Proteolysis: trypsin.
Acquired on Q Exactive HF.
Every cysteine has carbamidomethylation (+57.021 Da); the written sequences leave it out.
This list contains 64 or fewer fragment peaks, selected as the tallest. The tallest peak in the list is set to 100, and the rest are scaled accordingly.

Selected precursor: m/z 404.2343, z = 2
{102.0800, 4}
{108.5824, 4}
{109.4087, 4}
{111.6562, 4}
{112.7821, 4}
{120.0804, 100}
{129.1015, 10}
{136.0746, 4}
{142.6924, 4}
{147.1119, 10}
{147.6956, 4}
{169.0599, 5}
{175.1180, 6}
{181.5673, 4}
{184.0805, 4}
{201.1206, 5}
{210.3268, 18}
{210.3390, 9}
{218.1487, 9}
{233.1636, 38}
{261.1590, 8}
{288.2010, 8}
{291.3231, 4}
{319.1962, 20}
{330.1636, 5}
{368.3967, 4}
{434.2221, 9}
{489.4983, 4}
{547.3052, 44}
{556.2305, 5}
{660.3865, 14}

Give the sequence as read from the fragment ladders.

The precursor ion at m/z 404.2343 carries charge 2+, so its neutral mass is 806.454 Da.

y ladder from the C-terminus, baseline water + proton = 19.018:
y1 147.1119: +128.0941 = K
y2 218.1487: +71.0368 = A
y3 319.1962: +101.0475 = T
y4 434.2221: +115.0259 = D
y5 547.3052: +113.0831 = L/I
y6 660.3865: +113.0813 = L/I
Gap from the last y ion to MH+: 147.07 = F

Answer: the peptide is FLLDTAK, with calculated mass 806.454 Da. Telling L from I takes more than these masses.

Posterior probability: 0.99
Interpreted peaks: 120.0804 = immonium F; 129.1015 = y(1)-H2O; 147.1119 = y(1); 201.1206 = y(2)-NH3; 218.1487 = y(2); 233.1636 = a(2); 261.1590 = b(2); 319.1962 = y(3); 330.1636 = internal LDT; 434.2221 = y(4); 547.3052 = y(5); 660.3865 = y(6)